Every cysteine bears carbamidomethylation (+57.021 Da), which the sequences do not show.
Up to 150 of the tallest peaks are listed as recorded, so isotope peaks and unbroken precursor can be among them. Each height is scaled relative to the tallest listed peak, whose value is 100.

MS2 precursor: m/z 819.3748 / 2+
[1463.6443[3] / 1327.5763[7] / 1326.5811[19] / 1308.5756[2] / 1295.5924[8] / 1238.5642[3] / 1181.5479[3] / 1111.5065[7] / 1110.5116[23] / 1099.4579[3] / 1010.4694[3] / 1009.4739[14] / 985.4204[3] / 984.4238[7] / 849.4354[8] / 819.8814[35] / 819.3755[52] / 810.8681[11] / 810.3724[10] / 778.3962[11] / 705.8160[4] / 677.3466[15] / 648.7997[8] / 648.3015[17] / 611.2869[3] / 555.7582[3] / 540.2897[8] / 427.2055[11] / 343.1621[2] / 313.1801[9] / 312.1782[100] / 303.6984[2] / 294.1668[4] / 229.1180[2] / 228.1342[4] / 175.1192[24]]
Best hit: GGLDGGATCATHLDHR (prob. 99%)
PTMs: only the fixed ones; Bonds covered: 13 of 15; Source protein: 3-phosphoshikimate 1-carboxyvinyltransferase (aroA, A1B474); Protein's organism: Paracoccus denitrificans
Fragment matches: y1 +R 175.1192; y2 +H 312.1782; y3 +D 427.2055; y4 +L 540.2897; y5 +H 677.3466; y6 +T 778.3962; y7 +A 849.4354; y8 +C 1009.4739; y9 +T 1110.5116; y9²⁺ 555.7582; y10 +A 1181.5479; y11 +G 1238.5642; y12 +G 1295.5924; y12²⁺ 648.3015; y13²⁺ +D 705.8160; b3 +GGL 228.1342; b4 +D 343.1621; b14 1326.5811; b15 +H 1463.6443; y2-H2O 294.1668; b14-H2O 1308.5756; precursor-H2O²⁺ 810.3724; precursor²⁺ 819.3755; LD internal 229.1180; y2 iso1 313.1801; y12²⁺ iso1 648.7997; precursor-H2O²⁺ iso1 810.8681; precursor²⁺ iso1 819.8814; y8 iso1 1010.4694; y9 iso1 1111.5065; b14 iso1 1327.5763

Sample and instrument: The sample was taken from Paracoccus denitrificans PD1222. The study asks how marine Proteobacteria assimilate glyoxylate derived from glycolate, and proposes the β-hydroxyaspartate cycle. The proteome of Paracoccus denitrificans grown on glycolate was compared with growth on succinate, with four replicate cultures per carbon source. Recorded for this sample: strain: PD1222; material: cells; time: mid-exponential phase; extract: SDS lysate, tryptic peptides (SP3). The protein sample was treated with trypsin for digestion. Mass spectrometer: Q Exactive.